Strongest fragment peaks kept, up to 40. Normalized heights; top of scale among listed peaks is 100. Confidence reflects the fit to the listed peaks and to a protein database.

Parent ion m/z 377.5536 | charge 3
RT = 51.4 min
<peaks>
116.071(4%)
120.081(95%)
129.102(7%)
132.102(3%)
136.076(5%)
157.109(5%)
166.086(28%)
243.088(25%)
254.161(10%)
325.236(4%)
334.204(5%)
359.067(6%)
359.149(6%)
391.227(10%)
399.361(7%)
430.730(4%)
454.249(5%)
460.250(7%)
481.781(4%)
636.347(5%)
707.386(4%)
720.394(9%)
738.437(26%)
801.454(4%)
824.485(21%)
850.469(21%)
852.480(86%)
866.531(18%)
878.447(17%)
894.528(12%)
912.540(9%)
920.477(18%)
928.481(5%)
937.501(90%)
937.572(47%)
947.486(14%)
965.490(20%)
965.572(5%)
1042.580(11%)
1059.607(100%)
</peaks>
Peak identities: 120.081 [immonium F], 166.086 [y1], 254.161 [int(PR)], 481.781 [y8²⁺], 636.347 [y5], 707.386 [y6], 738.437 [b7], 824.485 [a8], 852.480 [b8], 937.572 [a9], 965.572 [b9], 1042.580 [y9-NH3], 1059.607 [y9]
Peptide: APRVASRNLF (0.99)
Modifications: none
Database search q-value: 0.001
Protein match: Putative lipid scramblase CLPTM1 (CLPTM1, O96005)
Taxon: Homo sapiens
Order taken from the database: R3-V4, S6-R7

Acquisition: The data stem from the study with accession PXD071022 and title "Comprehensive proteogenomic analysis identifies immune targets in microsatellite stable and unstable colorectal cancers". Species sampled: Homo sapiens. Recorded for this sample: material: primary tumor tissue (colon); clinical group: colorectal adenocarcinoma; extract: HLA class I peptides (W6/32 immunoprecipitation). Undigested sample; no protease applied. Instrument of acquisition: Orbitrap Ascend.